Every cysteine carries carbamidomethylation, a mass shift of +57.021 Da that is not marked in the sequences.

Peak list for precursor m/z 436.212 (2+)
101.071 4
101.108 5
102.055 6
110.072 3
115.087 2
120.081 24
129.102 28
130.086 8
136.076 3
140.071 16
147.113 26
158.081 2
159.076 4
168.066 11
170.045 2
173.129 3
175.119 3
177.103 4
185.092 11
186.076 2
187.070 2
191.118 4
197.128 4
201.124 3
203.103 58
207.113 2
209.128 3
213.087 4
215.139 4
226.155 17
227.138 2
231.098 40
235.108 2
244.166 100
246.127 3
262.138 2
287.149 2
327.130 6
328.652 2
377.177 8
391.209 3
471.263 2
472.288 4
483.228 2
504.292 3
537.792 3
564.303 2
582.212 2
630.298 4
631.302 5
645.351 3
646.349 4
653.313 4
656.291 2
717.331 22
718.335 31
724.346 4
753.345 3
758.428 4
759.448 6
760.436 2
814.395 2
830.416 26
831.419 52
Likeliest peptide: ETLHEDK
Chance of being right: 35%
Neutral mass: 870.409 Da
Peak identities: y1 (147.11); y2 (262.14); b2 (231.10); y1-H2O (129.10); y1-NH3 (130.09); b2-H2O (213.09); a1 (102.06); a2 (203.10); imm(K) (101.11); imm(H) (110.07)

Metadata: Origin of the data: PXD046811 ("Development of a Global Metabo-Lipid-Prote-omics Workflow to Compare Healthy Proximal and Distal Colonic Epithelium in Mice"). The biological material was derived from Mus musculus. The protein sample was treated with trypsin for digestion. Data were collected with HCD fragmentation on Q Exactive HF-X.